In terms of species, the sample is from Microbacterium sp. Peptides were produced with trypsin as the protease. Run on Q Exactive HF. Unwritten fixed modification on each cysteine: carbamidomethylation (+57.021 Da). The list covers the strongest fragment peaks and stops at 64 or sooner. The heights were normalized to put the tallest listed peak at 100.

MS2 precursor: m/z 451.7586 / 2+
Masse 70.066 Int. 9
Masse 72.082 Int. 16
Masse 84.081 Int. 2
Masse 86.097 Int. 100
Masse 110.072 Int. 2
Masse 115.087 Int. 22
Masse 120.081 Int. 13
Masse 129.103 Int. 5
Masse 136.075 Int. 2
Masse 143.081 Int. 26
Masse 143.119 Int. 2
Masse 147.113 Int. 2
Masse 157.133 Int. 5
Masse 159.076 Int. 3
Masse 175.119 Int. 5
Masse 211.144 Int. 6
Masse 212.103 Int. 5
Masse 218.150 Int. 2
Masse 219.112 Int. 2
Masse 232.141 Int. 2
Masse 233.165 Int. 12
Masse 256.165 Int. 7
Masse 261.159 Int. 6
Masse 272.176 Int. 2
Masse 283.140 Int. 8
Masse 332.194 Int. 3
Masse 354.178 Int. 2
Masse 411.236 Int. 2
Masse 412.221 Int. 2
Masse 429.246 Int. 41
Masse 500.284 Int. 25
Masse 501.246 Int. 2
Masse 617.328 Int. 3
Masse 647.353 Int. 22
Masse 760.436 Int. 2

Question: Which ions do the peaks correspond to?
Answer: y1 = 147.11 | y2 = 218.15 | y3 = 332.19 | y4 = 429.25 | y5 = 500.28 | y6 = 647.35 | y7 = 760.44 | b2 = 143.08 | b3 = 256.17 | y1-H2O = 129.10 | y4-H2O = 411.24 | y4-NH3 = 412.22 | a2 = 115.09 | internal PN = 212.10 | internal FA = 219.11 | internal LF-CO = 233.17 | internal LF = 261.16 | internal APN = 283.14 | internal APNA = 354.18 | P immonium = 70.07 | K-NH3 immonium = 84.08 | L/I immonium = 86.10 | F immonium = 120.08

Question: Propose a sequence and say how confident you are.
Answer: AALFAPNAK 0.99

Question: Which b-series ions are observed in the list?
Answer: b2 and b3.

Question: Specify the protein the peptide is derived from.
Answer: Acetolactate synthase (PWF71_09400, A0AAJ5SGX7, Microbacterium maritypicum), residues 307 to 315 (not unique: other genes encoding it, 2).